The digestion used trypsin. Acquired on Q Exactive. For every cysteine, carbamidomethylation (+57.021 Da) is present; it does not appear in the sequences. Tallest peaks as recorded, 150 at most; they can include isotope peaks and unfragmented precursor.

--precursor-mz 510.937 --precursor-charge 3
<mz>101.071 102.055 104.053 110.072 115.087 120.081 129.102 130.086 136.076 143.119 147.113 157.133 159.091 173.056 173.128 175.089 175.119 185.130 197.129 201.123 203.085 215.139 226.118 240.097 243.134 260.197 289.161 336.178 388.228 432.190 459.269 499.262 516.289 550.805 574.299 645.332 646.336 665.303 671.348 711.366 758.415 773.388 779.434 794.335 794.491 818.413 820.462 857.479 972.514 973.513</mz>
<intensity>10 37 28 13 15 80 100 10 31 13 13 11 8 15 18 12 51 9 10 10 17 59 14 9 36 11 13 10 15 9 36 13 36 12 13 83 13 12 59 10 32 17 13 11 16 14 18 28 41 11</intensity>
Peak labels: y_1 +R 175.119, y_2 +N 289.161, y_3 +V 388.228, y_4 +Q 516.289, y_5 +E 645.332, y_6 +I 758.415, y_7 +V 857.479, y_8 +D 972.514, y_9(2+) +K 550.805, b_2 +LE 243.134, b_7 773.388, y_4-17 499.262, a_2 215.139, internal-GMKD 432.190, immonium Q 101.071, immonium E 102.055, immonium M 104.053, y_5 isotope 646.336, y_8 isotope 973.513
Proposed sequence: LEGMKDVIEQVNR
Confidence: firm
Modified residues: none | Bonds covered: 10 of 12 | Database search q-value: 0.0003